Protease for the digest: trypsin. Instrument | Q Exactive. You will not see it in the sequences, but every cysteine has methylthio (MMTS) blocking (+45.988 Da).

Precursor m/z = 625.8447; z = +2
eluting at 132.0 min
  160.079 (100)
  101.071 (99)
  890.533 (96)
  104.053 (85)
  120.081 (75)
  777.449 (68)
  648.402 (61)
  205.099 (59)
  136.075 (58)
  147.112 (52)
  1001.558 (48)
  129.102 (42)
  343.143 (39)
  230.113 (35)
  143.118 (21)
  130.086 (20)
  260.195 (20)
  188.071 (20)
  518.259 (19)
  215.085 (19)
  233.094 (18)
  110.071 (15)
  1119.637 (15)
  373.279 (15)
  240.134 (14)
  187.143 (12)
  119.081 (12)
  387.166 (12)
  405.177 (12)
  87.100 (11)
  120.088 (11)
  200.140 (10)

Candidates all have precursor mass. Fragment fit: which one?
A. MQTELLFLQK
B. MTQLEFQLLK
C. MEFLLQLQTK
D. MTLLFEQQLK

Candidate B: MTQLEFQLLK. Counting the matched b and y ions gives 4 for A, 8 for B, 2 for C and 4 for D.

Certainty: 99%
Fragment annotation:
  101.071 Imm-Q
  104.053 Imm-M
  120.081 Imm-F
  129.102 y1-H2O
  130.086 y1-NH3
  147.112 y1
  205.099 a2
  215.085 b2-H2O
  230.113 int TQ
  233.094 b2
  260.195 y2
  343.143 b3-H2O
  373.279 y3
  387.166 int EFQ-H2O
  405.177 int EFQ
  518.259 int QLEF
  648.402 y5
  777.449 y6
  890.533 y7
  1001.558 y8-NH3
  1119.637 y9